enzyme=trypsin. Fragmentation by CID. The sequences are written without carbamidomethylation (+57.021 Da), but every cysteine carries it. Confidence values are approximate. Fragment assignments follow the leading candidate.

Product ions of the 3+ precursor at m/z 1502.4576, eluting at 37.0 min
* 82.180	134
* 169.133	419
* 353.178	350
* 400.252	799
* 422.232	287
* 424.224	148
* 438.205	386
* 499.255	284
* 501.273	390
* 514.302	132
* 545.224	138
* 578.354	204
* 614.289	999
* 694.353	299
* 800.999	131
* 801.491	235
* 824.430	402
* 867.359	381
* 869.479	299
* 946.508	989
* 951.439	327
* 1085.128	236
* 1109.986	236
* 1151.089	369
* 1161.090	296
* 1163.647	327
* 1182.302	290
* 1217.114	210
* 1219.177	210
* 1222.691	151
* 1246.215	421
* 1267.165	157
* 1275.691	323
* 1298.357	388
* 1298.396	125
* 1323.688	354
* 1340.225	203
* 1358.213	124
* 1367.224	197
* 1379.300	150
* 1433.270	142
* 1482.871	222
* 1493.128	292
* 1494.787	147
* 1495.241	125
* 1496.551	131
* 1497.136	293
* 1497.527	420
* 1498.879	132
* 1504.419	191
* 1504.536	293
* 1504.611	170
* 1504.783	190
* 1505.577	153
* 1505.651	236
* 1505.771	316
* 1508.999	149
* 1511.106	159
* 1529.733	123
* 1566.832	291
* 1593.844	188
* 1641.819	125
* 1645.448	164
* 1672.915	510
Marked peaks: {"y6": 694.353, "y9 +AAD": 951.439, "y15": 1641.819, "y23++": 1267.165, "y24++ +L": 1323.688, "y25++ +S": 1367.224, "b4": 499.255, "b5 +D": 614.289, "b21++": 1219.177, "b29++": 1672.915, "y14-H2O": 1494.787, "y21-H2O++": 1151.089, "y25-H2O++": 1358.213}
Sequence: IRNDDLNYIQTLLTVSLTLHLLQADEHTLPIAADLMTSSR - 90%
PTMs: none
Chemical formula: C197H326N54O64S
Monoisotopic mass: 4504.3636 Da
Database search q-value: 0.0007
Measured neutral mass: 4504.351 Da